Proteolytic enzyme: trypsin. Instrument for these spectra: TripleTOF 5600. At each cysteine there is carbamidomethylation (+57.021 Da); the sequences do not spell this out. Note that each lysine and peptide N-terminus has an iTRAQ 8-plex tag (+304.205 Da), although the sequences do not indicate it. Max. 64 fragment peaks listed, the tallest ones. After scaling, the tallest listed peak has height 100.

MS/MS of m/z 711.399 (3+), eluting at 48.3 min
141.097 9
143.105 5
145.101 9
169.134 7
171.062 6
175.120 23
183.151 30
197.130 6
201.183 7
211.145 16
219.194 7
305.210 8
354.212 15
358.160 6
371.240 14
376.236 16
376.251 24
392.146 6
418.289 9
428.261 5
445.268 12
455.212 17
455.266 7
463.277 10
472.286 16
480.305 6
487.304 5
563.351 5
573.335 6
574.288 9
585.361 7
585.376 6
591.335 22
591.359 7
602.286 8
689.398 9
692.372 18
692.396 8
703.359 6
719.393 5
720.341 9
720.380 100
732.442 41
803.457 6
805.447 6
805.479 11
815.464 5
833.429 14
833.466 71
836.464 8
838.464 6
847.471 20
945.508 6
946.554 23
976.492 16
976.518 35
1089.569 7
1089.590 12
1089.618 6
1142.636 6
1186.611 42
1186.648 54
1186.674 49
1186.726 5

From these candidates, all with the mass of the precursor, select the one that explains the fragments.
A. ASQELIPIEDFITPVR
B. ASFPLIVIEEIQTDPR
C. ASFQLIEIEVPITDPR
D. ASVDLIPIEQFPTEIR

A, namely ASQELIPIEDFITPVR. Matched ions (b and y): 15 for A, 3 for B, 3 for C and 3 for D.

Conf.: 99%
Assignments: 169.134: internal PV-CO; 175.120: y1; 183.151: internal IP-CO; 197.130: internal PV; 211.145: internal IP; 305.210: intact tag; 354.212: y3-NH3; 358.160: internal IED; 371.240: y3; 376.251: b1; 392.146: internal EDF; 445.268: b2-H2O; 455.212: internal PIED; 455.266: y4-NH3; 463.277: b2; 472.286: y4; 563.351: a3; 573.335: b3-H2O; 585.376: y5; 591.335: b3; 602.286: internal PIEDF; 703.359: b4-NH3; 720.380: b4; 732.442: y6; 815.464: b5-H2O; 833.466: b5; 847.471: y7; 946.554: b6; 976.518: y8; 1089.590: y9; 1186.648: y10